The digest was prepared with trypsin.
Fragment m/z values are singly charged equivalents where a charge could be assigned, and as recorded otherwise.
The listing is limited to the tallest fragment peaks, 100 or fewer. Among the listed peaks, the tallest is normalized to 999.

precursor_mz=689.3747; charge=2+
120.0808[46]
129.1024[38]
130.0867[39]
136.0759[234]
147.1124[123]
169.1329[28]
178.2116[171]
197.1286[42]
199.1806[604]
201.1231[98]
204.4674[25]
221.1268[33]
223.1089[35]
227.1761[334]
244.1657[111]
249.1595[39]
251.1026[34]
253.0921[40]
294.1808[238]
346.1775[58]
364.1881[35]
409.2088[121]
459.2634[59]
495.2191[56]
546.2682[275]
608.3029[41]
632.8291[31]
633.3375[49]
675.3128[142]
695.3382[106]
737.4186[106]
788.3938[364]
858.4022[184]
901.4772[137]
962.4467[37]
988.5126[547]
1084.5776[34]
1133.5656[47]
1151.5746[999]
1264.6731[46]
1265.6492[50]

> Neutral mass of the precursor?
1376.735 Da [(m/z − 1.00728) × 2].

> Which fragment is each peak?
147.11: y1, 294.18: y2, 409.21: y3, 546.27: y4, 675.31: y5, 788.39: y6, 901.48: y7, 988.51: y8, 1151.57: y9, 1264.67: y10, 632.83: y10^2+, 227.18: b2, 1084.58: b9, 129.10: y1-H2O, 130.09: y1-NH3, 1133.57: y9-H2O, 459.26: b4-H2O, 199.18: a2, 201.12: int(SI), 223.11: int(YS-CO), 251.10: int(YS), 253.09: int(HN(+0.98)), 346.18: int(LYS-H2O), 364.19: int(LYS), 495.22: int(LEHN(+0.98)), 120.08: immonium F, 136.08: immonium Y

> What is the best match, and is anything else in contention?
ILYSILEHN(+0.98)FK
Confidence in the match: 99%
Other contenders: none close

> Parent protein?
Glycine--tRNA ligase (LOC113494610, A0A7E5VKI3, Trichoplusia ni), residues 580 to 590.

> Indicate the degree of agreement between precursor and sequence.
Theoretical m/z 689.3743; mass error +0.6 ppm.